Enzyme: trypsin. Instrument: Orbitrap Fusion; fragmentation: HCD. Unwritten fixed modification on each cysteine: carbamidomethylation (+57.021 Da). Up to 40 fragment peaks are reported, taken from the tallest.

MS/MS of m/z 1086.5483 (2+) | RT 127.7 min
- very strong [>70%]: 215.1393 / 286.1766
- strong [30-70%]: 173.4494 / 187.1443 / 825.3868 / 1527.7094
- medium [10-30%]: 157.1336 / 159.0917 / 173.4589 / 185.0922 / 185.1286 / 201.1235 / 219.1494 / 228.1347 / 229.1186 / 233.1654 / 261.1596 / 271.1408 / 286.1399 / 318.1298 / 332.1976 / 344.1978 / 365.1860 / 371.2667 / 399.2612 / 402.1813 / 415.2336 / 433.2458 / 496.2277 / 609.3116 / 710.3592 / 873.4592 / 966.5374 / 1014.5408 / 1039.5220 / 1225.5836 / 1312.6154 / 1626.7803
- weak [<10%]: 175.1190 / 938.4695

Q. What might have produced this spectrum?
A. TLAIFVSQSGETIDTLMSMK
Assignment confidence: confident
Alternative assignments: -

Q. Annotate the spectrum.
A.
286.18 → b3
215.14 → b2
825.39 → y7
1527.71 → y14
187.14 → a2
201.12 → int. ID-CO
365.19 → y3
710.36 → y6
1312.62 → y12
261.16 → int. IF
496.23 → y4
185.13 → int. LA
1225.58 → y11
332.20 → int. AIF
399.26 → b4
1039.52 → y9
229.12 → int. ID
233.17 → int. IF-CO
157.13 → int. LA-CO
609.31 → y5
1626.78 → y15
371.27 → a4
938.47 → y8

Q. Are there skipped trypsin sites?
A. No missed cleavages.

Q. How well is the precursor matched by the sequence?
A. Using the theoretical m/z of 1086.5500, one obtains an error of -1.5 ppm.

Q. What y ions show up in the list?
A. y3, y4, y5, y6, y7, y8, y9, y11, y12, y14 and y15.